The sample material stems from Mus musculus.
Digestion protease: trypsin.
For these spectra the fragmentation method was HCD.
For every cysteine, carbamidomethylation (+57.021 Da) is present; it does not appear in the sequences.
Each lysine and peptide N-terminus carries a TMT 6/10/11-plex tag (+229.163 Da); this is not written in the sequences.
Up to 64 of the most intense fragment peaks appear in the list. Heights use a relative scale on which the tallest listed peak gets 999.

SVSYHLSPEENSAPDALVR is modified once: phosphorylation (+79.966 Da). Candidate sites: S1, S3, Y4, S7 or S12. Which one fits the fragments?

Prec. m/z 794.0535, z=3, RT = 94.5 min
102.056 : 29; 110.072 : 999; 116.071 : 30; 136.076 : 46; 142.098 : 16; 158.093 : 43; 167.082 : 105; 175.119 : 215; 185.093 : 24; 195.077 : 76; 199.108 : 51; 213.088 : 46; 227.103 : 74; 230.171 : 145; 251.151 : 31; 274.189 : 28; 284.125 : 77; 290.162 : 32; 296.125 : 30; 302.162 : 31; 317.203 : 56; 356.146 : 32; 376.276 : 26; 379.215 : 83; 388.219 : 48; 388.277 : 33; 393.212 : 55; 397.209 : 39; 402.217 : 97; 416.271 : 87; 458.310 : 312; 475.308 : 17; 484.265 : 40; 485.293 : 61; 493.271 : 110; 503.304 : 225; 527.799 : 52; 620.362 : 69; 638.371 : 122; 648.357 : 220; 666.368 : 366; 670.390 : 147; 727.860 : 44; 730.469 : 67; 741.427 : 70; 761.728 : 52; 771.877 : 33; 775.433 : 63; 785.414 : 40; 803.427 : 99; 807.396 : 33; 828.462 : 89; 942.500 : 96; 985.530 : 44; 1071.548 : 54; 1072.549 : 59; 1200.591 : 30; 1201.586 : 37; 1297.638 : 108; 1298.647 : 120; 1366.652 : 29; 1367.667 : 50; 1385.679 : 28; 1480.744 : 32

Placement on S7 fits b5^2 at 402.217, b4 at 666.368 and b5 at 803.427; placement on Y4 does not. b3 at 503.304, b4 at 666.368 and b5 at 803.427 can be matched with the modification on S7, but not with it on S3. The signal assigned to y8 at 828.462, y9 at 942.500 and y12 at 1297.638 is compatible with S7 and not with S12. Site = S7; peptide = SVSYHLS(ph)PEENSAPDALVR.

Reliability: 99%
Ion assignments: Imm-E 102.06, Imm-H 110.07, Imm-Y 136.08, y1-17 158.09, y1 175.12, internal PD-28 185.09, internal PE-28 199.11, internal PD 213.09, internal PE 227.10, cleaved tag 230.17, internal HL 251.15, y2 274.19, internal APD 284.13, b1 317.20, internal PEE 356.15, a2 388.28, b5-18^2 393.21, internal PDAL 397.21, b5^2 402.22, b2 416.27, y4 458.31, a3 475.31, b3-18 485.29, b7-98^2 493.27, b3 503.30, a4 638.37, b4-18 648.36, b4 666.37, y6 670.39, b11-98^2 727.86, y7 741.43, a5 775.43, b5-18 785.41, b5 803.43, y8 828.46, y9 942.50, b7-98 985.53, y10 1071.55, y10 iso1 1072.55, y11 1200.59, y11 iso1 1201.59, y12 1297.64, y12 iso1 1298.65, y13-98 1366.65